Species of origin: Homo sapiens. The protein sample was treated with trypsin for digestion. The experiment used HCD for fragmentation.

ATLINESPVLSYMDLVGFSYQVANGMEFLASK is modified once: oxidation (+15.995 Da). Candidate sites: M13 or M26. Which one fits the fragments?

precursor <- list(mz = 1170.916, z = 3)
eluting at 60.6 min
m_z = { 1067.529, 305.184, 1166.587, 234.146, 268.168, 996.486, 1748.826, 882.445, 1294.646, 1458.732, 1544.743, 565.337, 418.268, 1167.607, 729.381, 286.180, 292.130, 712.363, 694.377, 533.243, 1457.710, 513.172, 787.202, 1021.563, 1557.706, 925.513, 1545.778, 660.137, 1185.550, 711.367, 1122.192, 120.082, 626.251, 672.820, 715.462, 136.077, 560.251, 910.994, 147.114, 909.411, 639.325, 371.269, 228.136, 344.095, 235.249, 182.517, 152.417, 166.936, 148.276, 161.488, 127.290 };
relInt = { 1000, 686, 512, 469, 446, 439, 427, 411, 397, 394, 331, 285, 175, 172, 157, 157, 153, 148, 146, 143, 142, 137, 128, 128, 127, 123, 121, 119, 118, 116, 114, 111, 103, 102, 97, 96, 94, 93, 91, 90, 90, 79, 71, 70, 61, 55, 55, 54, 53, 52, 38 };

Putting the modification on M13 matches y(9) at 996.486, y(10) at 1067.529 and y(11) at 1166.587; putting it on M26 does not. Position of the modification: M13. Written out: ATLINESPVLSYM(ox)DLVGFSYQVANGMEFLASK.

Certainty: firm, 99%
Interpreted peaks:
147.11 → y(1)
234.15 → y(2)
305.18 → y(3)
418.27 → y(4)
565.34 → y(5)
694.38 → y(6)
882.45 → y(8)
996.49 → y(9)
1067.53 → y(10)
1166.59 → y(11)
1294.65 → y(12)
1457.71 → y(13)
1544.74 → y(14)
1748.83 → y(16)
286.18 → b(3)
729.38 → b(7)
925.51 → b(9)
639.33 → y(12)-NH3++
268.17 → b(3)-H2O
711.37 → b(7)-H2O
712.36 → b(7)-NH3
1021.56 → b(10)-NH3
228.14 → internal IN
292.13 → internal YQ
120.08 → imm(F)
136.08 → imm(Y)